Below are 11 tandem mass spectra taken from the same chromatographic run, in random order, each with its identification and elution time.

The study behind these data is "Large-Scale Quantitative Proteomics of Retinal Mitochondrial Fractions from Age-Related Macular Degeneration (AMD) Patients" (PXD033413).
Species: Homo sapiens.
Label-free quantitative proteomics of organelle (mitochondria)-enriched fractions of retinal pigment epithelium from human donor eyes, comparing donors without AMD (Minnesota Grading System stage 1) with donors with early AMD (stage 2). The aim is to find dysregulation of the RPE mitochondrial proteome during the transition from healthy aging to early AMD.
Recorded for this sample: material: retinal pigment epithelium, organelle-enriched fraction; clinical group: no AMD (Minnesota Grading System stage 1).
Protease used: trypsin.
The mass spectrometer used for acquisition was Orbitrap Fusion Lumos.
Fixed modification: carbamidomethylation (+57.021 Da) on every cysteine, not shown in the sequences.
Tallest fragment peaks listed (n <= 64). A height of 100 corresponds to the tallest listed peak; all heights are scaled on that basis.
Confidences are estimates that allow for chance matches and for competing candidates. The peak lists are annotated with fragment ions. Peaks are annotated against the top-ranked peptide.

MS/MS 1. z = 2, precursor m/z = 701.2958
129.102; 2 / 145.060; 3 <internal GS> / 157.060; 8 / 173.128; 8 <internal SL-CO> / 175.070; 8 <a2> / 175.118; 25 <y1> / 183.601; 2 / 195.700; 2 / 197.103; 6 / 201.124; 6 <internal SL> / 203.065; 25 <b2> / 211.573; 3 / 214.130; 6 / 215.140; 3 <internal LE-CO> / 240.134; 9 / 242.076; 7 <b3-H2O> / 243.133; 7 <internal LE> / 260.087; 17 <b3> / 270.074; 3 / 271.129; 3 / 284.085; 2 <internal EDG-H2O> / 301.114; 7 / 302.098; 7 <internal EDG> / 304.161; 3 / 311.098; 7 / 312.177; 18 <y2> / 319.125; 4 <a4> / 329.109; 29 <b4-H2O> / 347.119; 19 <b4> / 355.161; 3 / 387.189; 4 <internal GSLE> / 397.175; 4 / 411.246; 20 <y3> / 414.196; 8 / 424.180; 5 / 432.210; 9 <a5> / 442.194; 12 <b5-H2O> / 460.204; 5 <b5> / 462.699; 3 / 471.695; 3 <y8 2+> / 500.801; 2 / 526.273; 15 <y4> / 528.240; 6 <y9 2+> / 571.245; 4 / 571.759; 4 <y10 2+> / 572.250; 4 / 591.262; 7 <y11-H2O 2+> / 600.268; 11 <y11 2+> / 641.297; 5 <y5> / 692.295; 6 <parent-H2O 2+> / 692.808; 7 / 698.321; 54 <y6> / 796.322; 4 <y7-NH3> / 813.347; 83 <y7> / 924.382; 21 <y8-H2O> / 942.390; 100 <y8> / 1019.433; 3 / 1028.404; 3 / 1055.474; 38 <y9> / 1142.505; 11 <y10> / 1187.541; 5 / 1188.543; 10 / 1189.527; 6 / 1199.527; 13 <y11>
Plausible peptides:
  SDGSLEDGDDVHR [99%]
Eluted at 23.2 min

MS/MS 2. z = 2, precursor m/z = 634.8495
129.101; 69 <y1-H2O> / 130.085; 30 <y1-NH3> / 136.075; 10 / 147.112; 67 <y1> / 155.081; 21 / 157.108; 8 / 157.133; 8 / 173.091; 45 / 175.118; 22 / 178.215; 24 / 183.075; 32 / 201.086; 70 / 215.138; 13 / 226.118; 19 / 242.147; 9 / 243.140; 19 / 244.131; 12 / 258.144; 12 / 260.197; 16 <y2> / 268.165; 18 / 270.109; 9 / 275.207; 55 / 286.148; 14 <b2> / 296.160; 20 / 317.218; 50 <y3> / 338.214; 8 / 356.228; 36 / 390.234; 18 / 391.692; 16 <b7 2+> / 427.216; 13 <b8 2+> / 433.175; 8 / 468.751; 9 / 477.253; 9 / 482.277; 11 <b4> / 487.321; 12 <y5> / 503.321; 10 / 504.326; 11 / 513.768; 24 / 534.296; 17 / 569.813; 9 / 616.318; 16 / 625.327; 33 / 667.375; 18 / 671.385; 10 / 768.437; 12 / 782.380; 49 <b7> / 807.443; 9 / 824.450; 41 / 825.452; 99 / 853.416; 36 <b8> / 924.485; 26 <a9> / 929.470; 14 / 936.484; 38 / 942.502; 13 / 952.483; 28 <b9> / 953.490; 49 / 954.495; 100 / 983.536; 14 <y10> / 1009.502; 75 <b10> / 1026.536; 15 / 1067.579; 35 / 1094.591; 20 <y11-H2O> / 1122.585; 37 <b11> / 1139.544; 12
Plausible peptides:
  REPVGQDAVGLK [99%]
Probable co-eluting peptide: EAIEGTYIDKK (2+, m/z 633.83): 201.086 (b2) | 275.207 (y2) | 390.234 (y3) | 503.321 (y4) | 824.450 (y7) | 953.490 (y8)
Eluted at 28.4 min

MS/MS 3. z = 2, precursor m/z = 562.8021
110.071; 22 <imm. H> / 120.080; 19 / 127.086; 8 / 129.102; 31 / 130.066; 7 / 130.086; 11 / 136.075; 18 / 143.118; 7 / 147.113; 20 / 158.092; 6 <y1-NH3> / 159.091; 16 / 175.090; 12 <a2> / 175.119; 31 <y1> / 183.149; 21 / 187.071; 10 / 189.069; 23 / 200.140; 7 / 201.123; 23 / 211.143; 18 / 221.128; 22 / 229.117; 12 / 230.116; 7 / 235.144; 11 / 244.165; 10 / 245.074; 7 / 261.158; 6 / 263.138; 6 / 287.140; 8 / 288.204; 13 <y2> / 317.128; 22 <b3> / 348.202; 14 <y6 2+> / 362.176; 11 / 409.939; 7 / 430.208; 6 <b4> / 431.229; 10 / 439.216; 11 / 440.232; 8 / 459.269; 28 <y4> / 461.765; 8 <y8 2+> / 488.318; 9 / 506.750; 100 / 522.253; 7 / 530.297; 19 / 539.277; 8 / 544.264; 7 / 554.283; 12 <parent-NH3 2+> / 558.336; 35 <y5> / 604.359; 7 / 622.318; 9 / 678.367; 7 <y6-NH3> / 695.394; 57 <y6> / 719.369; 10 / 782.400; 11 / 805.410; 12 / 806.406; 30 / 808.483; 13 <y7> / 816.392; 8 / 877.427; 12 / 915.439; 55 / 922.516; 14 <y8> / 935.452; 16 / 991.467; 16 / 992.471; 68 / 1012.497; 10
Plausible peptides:
  AMNLHVGNLR [99%]
Eluted at 41.2 min

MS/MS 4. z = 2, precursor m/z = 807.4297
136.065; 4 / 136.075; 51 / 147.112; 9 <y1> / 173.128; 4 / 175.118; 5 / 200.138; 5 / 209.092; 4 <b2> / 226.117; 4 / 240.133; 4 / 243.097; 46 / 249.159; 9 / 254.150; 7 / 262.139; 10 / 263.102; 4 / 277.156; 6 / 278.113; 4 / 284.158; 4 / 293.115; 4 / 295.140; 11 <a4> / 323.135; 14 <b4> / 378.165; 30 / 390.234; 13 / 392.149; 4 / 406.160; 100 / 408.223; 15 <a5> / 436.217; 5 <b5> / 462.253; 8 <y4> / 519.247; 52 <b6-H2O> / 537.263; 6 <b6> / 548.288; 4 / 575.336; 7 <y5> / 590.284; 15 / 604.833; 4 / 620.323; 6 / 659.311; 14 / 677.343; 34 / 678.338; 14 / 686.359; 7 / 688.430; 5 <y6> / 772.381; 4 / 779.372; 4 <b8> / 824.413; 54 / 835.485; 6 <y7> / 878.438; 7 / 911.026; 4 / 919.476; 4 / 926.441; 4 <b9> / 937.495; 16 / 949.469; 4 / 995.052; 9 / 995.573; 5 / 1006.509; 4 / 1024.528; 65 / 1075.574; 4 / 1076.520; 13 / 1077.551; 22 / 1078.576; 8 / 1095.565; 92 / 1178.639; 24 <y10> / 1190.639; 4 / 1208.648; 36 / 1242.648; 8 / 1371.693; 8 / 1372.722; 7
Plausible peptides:
  [-17.0265]-QPGGITNQFLLDSLK [99%]
Eluted at 140.1 min

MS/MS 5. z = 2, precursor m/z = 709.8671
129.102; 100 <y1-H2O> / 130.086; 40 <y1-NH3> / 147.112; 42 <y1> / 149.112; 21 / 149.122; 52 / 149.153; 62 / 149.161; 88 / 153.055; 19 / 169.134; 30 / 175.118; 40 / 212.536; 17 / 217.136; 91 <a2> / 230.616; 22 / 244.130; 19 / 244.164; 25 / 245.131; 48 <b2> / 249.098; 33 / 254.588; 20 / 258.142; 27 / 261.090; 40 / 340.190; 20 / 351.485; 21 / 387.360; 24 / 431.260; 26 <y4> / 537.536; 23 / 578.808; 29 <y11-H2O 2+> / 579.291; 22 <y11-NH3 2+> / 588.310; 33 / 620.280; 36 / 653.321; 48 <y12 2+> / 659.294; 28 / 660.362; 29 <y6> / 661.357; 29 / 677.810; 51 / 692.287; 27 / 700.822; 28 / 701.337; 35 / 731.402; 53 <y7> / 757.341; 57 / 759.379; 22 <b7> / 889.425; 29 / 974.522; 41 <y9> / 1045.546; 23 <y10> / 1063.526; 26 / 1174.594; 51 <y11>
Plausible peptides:
  LMEADKAQTGQVK [99%]
Eluted at 24.1 min

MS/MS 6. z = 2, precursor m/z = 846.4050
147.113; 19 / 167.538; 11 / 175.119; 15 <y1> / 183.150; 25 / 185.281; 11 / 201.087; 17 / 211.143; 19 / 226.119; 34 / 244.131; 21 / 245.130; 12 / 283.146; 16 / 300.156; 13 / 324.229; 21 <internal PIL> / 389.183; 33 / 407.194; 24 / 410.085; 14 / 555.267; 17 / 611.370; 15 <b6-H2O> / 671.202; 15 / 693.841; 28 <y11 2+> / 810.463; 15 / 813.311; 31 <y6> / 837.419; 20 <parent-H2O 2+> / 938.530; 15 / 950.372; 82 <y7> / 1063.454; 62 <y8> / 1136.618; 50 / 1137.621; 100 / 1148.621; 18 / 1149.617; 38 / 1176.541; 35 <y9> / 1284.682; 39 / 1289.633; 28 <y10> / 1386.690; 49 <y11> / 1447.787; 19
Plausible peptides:
  ASFPILLHMMCSER [99%]
Eluted at 109.9 min

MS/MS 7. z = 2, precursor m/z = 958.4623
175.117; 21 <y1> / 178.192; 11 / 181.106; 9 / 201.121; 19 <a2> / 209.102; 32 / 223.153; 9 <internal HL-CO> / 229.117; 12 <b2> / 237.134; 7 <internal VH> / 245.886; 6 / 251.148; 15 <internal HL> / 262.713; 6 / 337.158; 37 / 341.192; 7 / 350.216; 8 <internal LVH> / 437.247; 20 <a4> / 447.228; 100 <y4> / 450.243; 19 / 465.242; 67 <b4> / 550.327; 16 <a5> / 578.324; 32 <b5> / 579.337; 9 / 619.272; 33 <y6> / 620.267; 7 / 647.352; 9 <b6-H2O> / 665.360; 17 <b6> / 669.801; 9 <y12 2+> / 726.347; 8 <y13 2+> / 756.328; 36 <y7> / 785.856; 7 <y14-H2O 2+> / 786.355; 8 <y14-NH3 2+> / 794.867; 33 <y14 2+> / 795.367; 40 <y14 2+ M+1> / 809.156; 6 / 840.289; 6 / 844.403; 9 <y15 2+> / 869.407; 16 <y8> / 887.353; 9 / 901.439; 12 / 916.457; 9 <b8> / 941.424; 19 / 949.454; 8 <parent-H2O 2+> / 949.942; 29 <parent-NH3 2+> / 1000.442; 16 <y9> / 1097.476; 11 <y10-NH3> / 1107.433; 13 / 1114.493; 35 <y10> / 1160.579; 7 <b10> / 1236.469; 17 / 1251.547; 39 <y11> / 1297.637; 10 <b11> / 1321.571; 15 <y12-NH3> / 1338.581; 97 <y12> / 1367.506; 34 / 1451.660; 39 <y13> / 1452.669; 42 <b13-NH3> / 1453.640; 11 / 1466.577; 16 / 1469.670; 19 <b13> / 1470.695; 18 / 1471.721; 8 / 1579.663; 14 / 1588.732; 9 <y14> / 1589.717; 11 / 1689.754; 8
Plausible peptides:
  DLVHLSHNMLHGDGTNR [99%]
Probable co-eluting peptide: AHQLVMEGYNWCHDR (2+, m/z 958.42): 209.102 (b2) | 337.158 (b3) | 450.243 (b4) | 887.353 (y6) | 1107.433 (y8) | 1236.469 (y9) | 1367.506 (y10) | 1466.577 (y11) | 1579.663 (y12)
Eluted at 44.2 min

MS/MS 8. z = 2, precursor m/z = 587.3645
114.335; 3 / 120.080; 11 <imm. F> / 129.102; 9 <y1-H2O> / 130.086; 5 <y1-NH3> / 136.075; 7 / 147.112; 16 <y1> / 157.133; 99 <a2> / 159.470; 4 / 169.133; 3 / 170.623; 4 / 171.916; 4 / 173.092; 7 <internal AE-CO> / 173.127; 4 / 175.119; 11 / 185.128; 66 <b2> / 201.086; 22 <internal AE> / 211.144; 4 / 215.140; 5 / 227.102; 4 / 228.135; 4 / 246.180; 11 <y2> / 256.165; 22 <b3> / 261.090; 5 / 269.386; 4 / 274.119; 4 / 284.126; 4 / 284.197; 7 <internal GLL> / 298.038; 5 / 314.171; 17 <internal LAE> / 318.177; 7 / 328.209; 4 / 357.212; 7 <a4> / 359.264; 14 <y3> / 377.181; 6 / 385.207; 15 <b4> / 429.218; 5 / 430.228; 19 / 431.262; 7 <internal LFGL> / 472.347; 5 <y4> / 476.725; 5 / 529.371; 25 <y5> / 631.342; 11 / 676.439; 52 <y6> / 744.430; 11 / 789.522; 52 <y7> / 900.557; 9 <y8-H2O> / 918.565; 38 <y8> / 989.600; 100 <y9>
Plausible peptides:
  ALAELFGLLVK [99%]
Eluted at 141.4 min

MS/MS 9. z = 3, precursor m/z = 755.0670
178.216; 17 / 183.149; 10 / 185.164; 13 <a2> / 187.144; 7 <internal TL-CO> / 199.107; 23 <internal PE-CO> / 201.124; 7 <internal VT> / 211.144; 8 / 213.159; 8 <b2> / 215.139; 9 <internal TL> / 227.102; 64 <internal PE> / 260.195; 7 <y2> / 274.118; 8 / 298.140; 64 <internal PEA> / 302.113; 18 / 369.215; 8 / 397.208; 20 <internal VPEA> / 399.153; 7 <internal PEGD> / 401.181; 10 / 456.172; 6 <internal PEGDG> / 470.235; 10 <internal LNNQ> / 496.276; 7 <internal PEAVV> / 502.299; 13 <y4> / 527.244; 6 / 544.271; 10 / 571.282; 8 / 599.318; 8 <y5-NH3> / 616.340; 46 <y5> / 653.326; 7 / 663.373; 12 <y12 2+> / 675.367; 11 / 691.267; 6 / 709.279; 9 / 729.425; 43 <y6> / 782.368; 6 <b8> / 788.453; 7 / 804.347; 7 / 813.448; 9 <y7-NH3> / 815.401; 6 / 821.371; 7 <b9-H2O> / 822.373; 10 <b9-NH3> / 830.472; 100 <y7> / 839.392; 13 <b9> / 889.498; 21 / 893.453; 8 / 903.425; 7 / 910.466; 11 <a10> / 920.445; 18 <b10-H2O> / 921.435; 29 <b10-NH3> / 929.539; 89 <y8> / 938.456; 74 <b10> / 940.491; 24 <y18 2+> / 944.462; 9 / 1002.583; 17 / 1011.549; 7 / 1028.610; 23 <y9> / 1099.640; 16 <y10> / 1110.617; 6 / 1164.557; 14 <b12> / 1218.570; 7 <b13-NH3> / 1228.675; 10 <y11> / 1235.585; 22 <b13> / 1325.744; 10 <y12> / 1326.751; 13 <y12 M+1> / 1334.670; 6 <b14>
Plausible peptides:
  VLNGPEGDGVPEAVVTLNNQIK [99%]
Probable co-eluting peptide: DWVVAPISVPENGK (2+, m/z 755.90): 302.113 (b2) | 401.181 (b3) | 544.271 (y5) | 1011.549 (y10) | 1110.617 (y11)
Eluted at 100.7 min

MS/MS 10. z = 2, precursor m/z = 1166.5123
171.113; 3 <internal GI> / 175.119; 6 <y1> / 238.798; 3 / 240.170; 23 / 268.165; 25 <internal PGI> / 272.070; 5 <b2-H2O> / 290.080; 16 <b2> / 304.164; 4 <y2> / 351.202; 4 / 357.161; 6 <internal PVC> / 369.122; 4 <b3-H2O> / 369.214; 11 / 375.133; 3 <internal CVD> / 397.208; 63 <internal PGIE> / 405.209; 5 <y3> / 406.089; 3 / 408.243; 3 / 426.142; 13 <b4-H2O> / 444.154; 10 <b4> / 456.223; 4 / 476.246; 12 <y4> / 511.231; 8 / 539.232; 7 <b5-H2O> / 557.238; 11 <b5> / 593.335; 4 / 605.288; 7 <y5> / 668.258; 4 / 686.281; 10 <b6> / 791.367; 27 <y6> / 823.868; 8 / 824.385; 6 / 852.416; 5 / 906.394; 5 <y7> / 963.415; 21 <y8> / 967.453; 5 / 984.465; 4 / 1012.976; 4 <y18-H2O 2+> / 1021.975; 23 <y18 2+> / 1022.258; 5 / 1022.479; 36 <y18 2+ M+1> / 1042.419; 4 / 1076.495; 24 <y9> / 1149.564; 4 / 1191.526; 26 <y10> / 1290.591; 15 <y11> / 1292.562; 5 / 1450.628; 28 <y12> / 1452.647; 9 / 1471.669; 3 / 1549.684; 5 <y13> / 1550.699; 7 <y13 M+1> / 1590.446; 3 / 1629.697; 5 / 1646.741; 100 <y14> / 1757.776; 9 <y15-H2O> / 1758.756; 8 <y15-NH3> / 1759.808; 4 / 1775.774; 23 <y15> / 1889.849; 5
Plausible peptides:
  ECPGIEPVCVDLGDWEATER [99%]
Eluted at 116.3 min

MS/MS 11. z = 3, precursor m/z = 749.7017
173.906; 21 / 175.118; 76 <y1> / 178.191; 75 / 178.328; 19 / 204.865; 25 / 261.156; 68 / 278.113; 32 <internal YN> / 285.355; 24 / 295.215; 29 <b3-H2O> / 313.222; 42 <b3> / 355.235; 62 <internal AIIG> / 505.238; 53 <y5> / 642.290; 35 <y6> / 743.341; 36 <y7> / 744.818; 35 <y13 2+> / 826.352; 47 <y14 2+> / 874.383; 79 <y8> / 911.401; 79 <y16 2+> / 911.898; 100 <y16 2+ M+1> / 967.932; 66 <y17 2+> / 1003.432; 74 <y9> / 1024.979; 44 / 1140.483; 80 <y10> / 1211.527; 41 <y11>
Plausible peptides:
  KAIIGLYNYAHEMTHGASDR [99%]
Eluted at 54.8 min